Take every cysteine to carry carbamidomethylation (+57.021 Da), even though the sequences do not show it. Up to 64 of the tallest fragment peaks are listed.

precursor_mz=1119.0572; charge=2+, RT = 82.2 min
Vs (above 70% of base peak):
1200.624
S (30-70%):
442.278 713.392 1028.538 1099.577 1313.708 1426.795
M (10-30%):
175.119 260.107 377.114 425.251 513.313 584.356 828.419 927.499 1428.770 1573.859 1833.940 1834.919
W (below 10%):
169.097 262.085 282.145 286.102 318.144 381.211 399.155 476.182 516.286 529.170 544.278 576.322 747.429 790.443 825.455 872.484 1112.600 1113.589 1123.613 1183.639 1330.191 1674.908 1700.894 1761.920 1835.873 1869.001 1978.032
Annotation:
  169.097 internal AP
  175.119 y1
  260.107 b2
  262.085 internal CT
  377.114 internal CTD
  425.251 y4-NH3
  442.278 y4
  476.182 b4
  513.313 y5
  584.356 y6
  713.392 y7
  828.419 y8
  927.499 y9
  1028.538 y10
  1099.577 y11
  1200.624 y12
  1313.708 y13
  1426.795 y14
  1573.859 y15
  1674.908 y16
  1978.032 y19
Interpretation: VCTDSTFLITATVDEAAPGLR
Assignment confidence: almost certain
Modifications: only the fixed ones; Monoisotopic mass: 2236.1045 Da; Explained intensity: 80%; Precursor neutral mass: 2236.100 Da

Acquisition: organism=Arabidopsis thaliana. Conditions of this sample: strain: Col-0; material: roots; treatment: naphthyl acetic acid; dose: 5 µM; time: 3 days after treatment (17 days growth); medium: 0.3x Murashige and Skoog, 1% sucrose, liquid; extract: anti-GFP co-immunoprecipitation of crosslinked microsomes. Protease: trypsin. Tandem mass spectra were obtained on Q Exactive.